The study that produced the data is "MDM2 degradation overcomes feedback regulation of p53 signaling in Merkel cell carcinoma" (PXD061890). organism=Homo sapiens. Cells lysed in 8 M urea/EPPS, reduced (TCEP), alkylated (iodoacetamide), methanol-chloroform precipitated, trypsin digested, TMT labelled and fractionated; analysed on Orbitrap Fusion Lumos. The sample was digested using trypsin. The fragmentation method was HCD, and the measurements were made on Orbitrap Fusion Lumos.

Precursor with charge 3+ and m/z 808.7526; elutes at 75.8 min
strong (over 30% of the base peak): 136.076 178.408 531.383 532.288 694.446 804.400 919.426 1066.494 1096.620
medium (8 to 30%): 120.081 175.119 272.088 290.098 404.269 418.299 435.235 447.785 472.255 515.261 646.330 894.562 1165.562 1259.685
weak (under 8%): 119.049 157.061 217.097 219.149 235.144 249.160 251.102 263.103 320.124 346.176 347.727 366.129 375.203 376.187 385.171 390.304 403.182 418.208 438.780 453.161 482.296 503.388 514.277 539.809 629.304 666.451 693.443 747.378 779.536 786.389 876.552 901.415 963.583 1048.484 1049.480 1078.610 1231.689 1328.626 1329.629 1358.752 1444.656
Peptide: [TMTpro]-LIYISSDYVFDGTNPPYR
Confidence: almost certain
Runners-up: nothing close
Modified residues: a TMTpro tag on the N-terminus
Theoretical neutral mass: 2423.2334 Da
Precursor error: +1.1 ppm
Taxon: Homo sapiens
Measured neutral mass: 2423.236 Da
Fragment matches:
- b(3), 694.446
- imm(Y), 136.076
- y(4), 532.288
- y(9), 1066.494
- b(7), 1096.620
- b(2), 531.383
- y(7), 804.400
- y(8), 919.426
- b(1), 418.299
- y(4)-NH3, 515.261
- y(10), 1165.562
- b(8), 1259.685
- internal SSD-H2O, 272.088
- y(5), 646.330
- imm(F), 120.081
- b(5), 894.562
- internal SSD, 290.098
- y(1), 175.119
- y(3), 435.235
- y(6), 747.378
- y(11) isotope, 1329.629
- a(8), 1231.689
- a(1), 390.304
- y(11), 1328.626
- y(9)-H2O isotope, 1049.480
- y(9)-H2O, 1048.484
- b(9), 1358.752
- b(5)-H2O, 876.552
- a(3), 666.451
- b(7)-H2O, 1078.610
- internal ISSD, 403.182
- y(3)-NH3, 418.208
- y(5)-NH3, 629.304
- internal FDG, 320.124
- internal FD, 263.103
- y(8)-H2O, 901.415
- y(4)-H2O, 514.277
- y(7)-H2O, 786.389
- b(6)-H2O, 963.583
- internal SSDY, 453.161
- internal SDY, 366.129
- a(2), 503.388